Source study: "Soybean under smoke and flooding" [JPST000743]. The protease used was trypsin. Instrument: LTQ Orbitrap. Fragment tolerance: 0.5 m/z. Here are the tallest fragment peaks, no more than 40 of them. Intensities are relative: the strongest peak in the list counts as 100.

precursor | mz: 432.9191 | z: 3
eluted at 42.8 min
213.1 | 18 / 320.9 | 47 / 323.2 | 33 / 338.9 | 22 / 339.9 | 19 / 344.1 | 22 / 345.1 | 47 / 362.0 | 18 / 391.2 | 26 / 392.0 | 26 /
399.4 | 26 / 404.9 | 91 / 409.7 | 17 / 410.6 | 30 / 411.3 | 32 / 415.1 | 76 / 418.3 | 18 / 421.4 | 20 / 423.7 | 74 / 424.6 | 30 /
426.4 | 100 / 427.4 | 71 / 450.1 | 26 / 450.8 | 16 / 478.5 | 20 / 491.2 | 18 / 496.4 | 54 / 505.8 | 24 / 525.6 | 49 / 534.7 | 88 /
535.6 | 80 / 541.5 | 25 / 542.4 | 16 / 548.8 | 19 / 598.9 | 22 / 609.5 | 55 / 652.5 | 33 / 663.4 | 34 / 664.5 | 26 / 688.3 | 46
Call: RLEPLFSHLGK
Assignment confidence: high
Elemental formula: C60H97N17O15; Bonds covered: 5 of 10; Neutral mass: 1295.735 Da; Residues whose order the peaks leave open: R1-E3, S7-H8, L9-K11
Fragment ions: {"b5": 609.5, "b4": 496.4, "y6(2+)": 345.1, "y8(2+)": 450.1, "b3": 399.4, "y5": 541.5, "b8(2+)": 491.2}